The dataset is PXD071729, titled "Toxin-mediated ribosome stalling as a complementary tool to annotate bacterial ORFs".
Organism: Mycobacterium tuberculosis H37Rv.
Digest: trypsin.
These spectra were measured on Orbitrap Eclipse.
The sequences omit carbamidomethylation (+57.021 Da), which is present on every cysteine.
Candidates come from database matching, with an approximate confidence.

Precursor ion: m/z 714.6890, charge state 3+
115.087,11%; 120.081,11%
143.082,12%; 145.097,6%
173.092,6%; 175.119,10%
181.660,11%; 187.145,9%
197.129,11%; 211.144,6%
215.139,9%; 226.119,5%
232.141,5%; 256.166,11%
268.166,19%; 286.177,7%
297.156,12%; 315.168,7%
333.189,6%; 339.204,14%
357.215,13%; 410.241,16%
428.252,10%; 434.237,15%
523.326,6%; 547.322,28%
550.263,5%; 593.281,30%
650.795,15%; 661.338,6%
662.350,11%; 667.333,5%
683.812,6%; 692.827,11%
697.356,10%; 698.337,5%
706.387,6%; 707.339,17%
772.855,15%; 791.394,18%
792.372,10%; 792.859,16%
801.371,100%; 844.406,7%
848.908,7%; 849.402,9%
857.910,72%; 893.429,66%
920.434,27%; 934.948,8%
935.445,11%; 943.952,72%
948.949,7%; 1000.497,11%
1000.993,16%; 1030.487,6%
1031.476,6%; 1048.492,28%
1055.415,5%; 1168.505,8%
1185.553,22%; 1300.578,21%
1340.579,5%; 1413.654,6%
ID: AALTALGMLDHQEEDLTTGR (confidence 0.99)
PTMs: none
Elemental formula: C89H148N26O33S
Error: +1.3 ppm
Source protein: N-acetylmuramoyl-L-alanine amidase CwlM (cwlM, L7N653)
Location: 26-45
Observed mass: 2141.045 Da
Assigned peaks: a2+ (115.087) | b2+ (143.082) | internal-TA-CO (145.097) | internal-TA (173.092) | y1+ (175.119) | internal-LT-CO (187.145) | internal-LT-H2O (197.129) | internal-LT (215.139) | y2+ (232.141) | b3+ (256.166) | internal-ALT-H2O (268.166) | internal-ALT (286.177) | y3+ (333.189) | b4-H2O+ (339.204) | b4+ (357.215) | b5-H2O+ (410.241) | b5+ (428.252) | y4+ (434.237) | b6-H2O+ (523.326) | y5+ (547.322) | y10++ (593.281) | y11++ (650.795) | y6+ (662.350) | b13-H2O++ (667.333) | y12-H2O++ (698.337) | y12++ (707.339) | y13++ (772.855) | y7+ (791.394) | y14-NH3++ (792.859) | y14++ (801.371) | y15-H2O++ (848.908) | y15-NH3++ (849.402) | y15++ (857.910) | y16++ (893.429) | y8+ (920.434) | y17-H2O++ (934.948) | y17-NH3++ (935.445) | y17++ (943.952) | y18++ (1000.497) | y18++ 13C (1000.993) | y9-H2O+ (1030.487) | y9-NH3+ (1031.476) | y9+ (1048.492) | y10+ (1185.553) | y11+ (1300.578) | y12+ (1413.654)